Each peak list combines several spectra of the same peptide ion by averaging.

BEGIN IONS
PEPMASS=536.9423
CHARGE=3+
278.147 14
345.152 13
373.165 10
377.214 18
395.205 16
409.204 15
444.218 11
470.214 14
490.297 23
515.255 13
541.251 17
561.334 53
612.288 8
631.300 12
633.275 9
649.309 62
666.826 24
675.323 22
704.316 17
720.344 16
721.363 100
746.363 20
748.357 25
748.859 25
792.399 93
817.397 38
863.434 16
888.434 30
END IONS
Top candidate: LYKEDPAAC[Carbamidomethyl]AIVMK, 99%
Calculated monoisotopic mass: 1607.8051 Da
Share of listed intensity explained: 84%
Order not shown by the fragments: K3-D5, M13-K14
Identified fragments: y2 278.147; C[Carbamidomethyl]AI internal 345.152; KED internal 373.165; y3 377.214; b7^2 409.204; C[Carbamidomethyl]AIV internal 444.218; KEDP internal 470.214; y4 490.297; y5 561.334; b5-18 631.300; b5 649.309; y12^2 666.826; y6 721.363; b6 746.363; y13^2 748.357; y13^2+i 748.859; y7 792.399; b7 817.397; y8 863.434; b8 888.434

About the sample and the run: This one is from Zea mays. Fragmentation was carried out by CID.